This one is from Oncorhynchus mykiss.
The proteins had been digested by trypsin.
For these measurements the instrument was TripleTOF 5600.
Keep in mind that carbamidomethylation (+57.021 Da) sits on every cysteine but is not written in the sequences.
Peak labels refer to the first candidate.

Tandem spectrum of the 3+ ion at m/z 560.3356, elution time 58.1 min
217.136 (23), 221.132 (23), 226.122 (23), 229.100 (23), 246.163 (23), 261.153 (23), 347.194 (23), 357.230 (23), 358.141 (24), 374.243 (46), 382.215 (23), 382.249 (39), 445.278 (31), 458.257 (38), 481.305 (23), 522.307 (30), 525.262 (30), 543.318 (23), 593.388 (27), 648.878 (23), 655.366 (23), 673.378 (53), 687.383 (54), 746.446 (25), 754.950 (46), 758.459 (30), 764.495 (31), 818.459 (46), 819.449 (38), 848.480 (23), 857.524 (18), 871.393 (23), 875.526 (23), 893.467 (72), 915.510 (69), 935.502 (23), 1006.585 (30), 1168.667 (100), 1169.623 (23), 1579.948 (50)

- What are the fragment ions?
  y2 (261.153) | y3 (374.243) | int VKPG (382.249) | y4 (445.278) | y8 2+ (458.257) | y12 2+ (648.878) | y14-NH3 2+ (746.446) | y14 2+ (754.950) | b8 (764.495) | y7 (818.459) | y8 (915.510) | y11 (1168.667) | y15 (1579.948)

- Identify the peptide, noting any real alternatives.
  VAIVKPGVPMEIALNK (very strong, 99%)